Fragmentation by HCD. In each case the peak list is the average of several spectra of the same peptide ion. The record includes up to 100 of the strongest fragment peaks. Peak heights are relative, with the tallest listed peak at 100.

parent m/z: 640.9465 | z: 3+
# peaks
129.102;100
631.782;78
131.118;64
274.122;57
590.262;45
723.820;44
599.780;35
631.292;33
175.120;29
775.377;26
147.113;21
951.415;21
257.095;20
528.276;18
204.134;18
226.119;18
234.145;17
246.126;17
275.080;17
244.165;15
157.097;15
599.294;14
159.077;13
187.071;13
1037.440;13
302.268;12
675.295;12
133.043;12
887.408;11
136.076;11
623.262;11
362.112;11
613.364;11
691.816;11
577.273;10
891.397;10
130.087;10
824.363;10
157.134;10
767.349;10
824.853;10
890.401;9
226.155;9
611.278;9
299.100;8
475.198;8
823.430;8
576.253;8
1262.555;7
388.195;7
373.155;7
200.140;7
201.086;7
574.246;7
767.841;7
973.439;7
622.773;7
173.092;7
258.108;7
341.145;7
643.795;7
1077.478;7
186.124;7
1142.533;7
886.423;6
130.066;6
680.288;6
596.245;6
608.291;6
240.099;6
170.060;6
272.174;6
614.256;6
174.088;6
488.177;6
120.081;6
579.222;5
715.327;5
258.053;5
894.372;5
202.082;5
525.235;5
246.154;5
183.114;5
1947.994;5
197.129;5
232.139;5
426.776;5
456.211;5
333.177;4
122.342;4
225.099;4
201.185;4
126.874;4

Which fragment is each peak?
129.102 y1-18, 130.087 y1-17, 133.043 immonium C(cam), 147.113 y1, 186.124 y2-18, 204.134 y2, 246.126 a2, 274.122 b2, 333.177 y3, 362.112 C(cam)NS internal, 373.155 PQM(ox) internal, 388.195 y7(2+), 475.198 b4, 488.177 PQM(ox)N(deam) internal, 574.246 y10-18(2+), 590.262 y5, 599.780 y11-64(2+), 622.773 y11-18(2+), 623.262 y11-17(2+), 631.782 y11(2+), 675.295 y12(2+), 691.816 y13-64(2+), 723.820 y13(2+), 767.349 y14(2+), 767.841 y14(2+) 13C, 775.377 y7, 824.363 y15(2+), 824.853 y15(2+) 13C, 890.401 y8, 891.397 y8 13C, 973.439 y9-64, 1037.440 y9, 1262.555 y11

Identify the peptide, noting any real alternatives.
LC(cam)NSPSPQM(ox)N(deam)GKPC(cam)EGK (0.99)